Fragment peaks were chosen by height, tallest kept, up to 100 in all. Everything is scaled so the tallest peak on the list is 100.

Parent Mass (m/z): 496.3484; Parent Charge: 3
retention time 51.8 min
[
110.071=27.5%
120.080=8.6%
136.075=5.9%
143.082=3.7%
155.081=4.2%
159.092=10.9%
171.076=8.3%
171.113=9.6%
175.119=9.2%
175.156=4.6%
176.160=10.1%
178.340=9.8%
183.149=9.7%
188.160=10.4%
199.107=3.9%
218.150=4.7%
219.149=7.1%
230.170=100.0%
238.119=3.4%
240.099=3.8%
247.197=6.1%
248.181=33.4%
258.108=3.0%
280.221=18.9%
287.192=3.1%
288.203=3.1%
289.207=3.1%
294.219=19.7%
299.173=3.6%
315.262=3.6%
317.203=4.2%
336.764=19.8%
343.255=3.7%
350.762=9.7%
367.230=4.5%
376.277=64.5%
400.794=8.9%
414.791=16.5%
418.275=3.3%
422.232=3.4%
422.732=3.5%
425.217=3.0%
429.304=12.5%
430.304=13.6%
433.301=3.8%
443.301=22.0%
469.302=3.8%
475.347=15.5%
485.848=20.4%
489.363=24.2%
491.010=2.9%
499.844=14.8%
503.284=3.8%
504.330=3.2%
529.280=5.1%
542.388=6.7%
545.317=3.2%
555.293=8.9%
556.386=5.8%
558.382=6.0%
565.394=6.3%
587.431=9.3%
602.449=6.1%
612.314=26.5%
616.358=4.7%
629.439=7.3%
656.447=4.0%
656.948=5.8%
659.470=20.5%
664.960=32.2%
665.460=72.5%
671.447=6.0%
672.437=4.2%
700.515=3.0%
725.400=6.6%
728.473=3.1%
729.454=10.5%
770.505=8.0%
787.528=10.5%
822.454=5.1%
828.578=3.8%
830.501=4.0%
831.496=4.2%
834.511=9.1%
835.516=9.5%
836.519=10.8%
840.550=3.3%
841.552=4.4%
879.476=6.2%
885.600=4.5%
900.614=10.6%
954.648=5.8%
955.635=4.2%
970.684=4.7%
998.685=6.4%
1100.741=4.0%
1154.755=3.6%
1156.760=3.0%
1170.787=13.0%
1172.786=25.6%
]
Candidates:
1. (tmt)-K(tmt)LQGLLK(tmt) (prob. 0.70)
2. (tmt)-K(tmt)IQGLLK(tmt) (prob. 0.30)
I/L variants: identical fragment masses.
Interpreted peaks (first sequence): 230.170 = intact tag, 294.219 = b1++, 299.173 = int. LQG, 350.762 = b2++, 376.277 = y1, 414.791 = b3++, 443.301 = b4++, 489.363 = y2, 499.844 = b5++, 556.386 = b6++, 587.431 = b1, 602.449 = y3, 659.470 = y4, 700.515 = b2, 770.505 = y5-NH3, 787.528 = y5, 828.578 = b3, 885.600 = b4, 900.614 = y6, 970.684 = a5, 998.685 = b5

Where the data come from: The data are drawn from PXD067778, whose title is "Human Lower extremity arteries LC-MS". Species sampled: Homo sapiens. Recorded for this sample: material: lower extremity artery. The digesting enzyme was trypsin. The peptide ions were fragmented by HCD; the mass spectrometer was TripleTOF 5600.